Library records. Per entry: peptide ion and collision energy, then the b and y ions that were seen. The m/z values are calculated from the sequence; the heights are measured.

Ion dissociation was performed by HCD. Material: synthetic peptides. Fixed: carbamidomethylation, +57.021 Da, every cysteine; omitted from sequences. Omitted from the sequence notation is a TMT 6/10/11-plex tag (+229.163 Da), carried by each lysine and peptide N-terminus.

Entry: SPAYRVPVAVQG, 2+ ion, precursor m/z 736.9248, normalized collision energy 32
1) 204.098	29 y2
2) 317.202	86 b1
3) 550.327	14 b8²⁺
4) 570.325	14 y6
5) 585.845	43 b9²⁺
6) 635.379	57 b10²⁺
7) 699.409	71 b11²⁺
8) 1156.647	100 y11
9) 1170.683	14 b9
10) 1269.752	14 b10

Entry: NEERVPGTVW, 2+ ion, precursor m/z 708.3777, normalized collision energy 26
1) 205.097	16 y1
2) 304.166	9 y2
3) 429.238	9 b5²⁺
4) 473.256	17 b2
5) 506.275	6 b7²⁺
6) 556.799	26 b8²⁺
7) 559.287	29 y5
8) 602.298	13 b3
9) 606.333	100 b9²⁺
10) 758.399	10 b4
11) 814.457	13 y7
12) 857.468	21 b5
13) 943.500	26 y8
14) 1072.542	8 y9
15) 1211.658	7 b9

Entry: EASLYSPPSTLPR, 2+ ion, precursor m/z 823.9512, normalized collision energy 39
1) 175.119	17 y1
2) 272.172	42 y2
3) 359.213	77 b1
4) 385.256	10 y3
5) 430.250	42 b2
6) 486.303	10 y4
7) 517.282	82 b3
8) 630.366	78 b4
9) 670.388	14 y6
10) 767.441	60 y7
11) 793.429	76 b5
12) 854.473	44 y8
13) 880.461	100 b6
14) 1017.536	34 y9
15) 1130.620	17 y10
16) 1217.652	24 y11
17) 1288.690	37 y12

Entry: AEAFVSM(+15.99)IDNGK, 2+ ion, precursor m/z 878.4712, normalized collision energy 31
1) 301.207	24 b1
2) 376.276	40 y1
3) 430.250	63 b2
4) 433.297	26 y2
5) 501.287	53 b3
6) 547.340	100 y3
7) 648.355	78 b4
8) 662.367	33 y4
9) 747.424	69 b5
10) 775.451	22 y5
11) 834.456	41 b6
12) 922.487	9 y6
13) 981.491	8 b7
14) 1009.519	42 y7
15) 1094.575	8 b8
16) 1108.587	17 y8
17) 1209.602	36 b9
18) 1326.693	8 y10

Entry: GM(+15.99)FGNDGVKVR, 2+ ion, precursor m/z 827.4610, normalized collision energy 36
1) 175.119	37 y1
2) 274.187	5 y2
3) 287.192	16 b1
4) 394.271	20 y5²⁺
5) 434.227	6 b2
6) 451.785	1 y6²⁺
7) 537.317	3 y8²⁺
8) 581.295	1 b3
9) 610.851	5 y9²⁺
10) 631.445	8 y3
11) 690.871	3 b9²⁺
12) 730.514	2 y4
13) 740.405	4 b10²⁺
14) 787.535	100 y5
15) 867.387	17 b6
16) 902.562	6 y6
17) 1016.605	5 y7
18) 1023.477	1 b8
19) 1073.626	21 y8
20) 1220.695	20 y9
21) 1380.735	2 b9
22) 1479.803	5 b10

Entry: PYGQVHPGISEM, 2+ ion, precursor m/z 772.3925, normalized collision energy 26
1) 366.133	5 y3
2) 456.250	20 b6²⁺
3) 490.286	3 b2
4) 533.288	20 b8²⁺
5) 589.830	48 b9²⁺
6) 633.291	100 y6
7) 675.366	13 b4
8) 697.867	31 b11²⁺
9) 770.350	7 y7
10) 774.435	31 b5
11) 911.494	98 b6
12) 1054.499	3 y10